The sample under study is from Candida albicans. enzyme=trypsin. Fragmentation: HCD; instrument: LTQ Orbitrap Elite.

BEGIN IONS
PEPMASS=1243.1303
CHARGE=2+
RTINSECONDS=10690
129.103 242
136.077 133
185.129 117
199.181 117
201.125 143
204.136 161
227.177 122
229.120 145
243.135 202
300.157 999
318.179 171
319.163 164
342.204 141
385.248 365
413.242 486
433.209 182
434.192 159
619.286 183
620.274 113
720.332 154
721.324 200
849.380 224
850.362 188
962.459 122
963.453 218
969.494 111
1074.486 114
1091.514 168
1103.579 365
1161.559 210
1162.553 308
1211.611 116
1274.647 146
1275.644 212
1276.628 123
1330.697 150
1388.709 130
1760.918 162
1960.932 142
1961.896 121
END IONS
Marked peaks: 204.136 = y2 +GK, 318.179 = y3 +N, 433.209 = y4 +D, 619.286 = y5 +W, 720.332 = y6 +T, 849.380 = y7 +E, 962.459 = y8 +I, 1161.559 = y10 +AQ, 1274.647 = y11 +L, 185.129 = b2 +LA, 300.157 = b3 +D, 413.242 = b4 +L, 969.494 = b9, 1211.611 = b11 +EL, 129.103 = y1-H2O, 385.248 = a4, 199.181 = int(LI-CO), 201.125 = int(DL-CO), 227.177 = int(LI), 229.120 = int(DL), 243.135 = int(IE), 342.204 = int(DLI), 1275.644 = y11 isotope
Putative peptide: LADLIEENAELLAQIETWDNGK - 99%
Elemental formula: C109H173N27O39 | Calculated mass: 2484.2384 Da | Mass error: +3.1 ppm | Share of listed intensity explained: 63% | Bond coverage: 13 of 21 | From protein: Aldehyde dehydrogenase (NAD(P)(+)) (ALD5, A0A1D8PGT5) | Precursor neutral mass: 2484.246 Da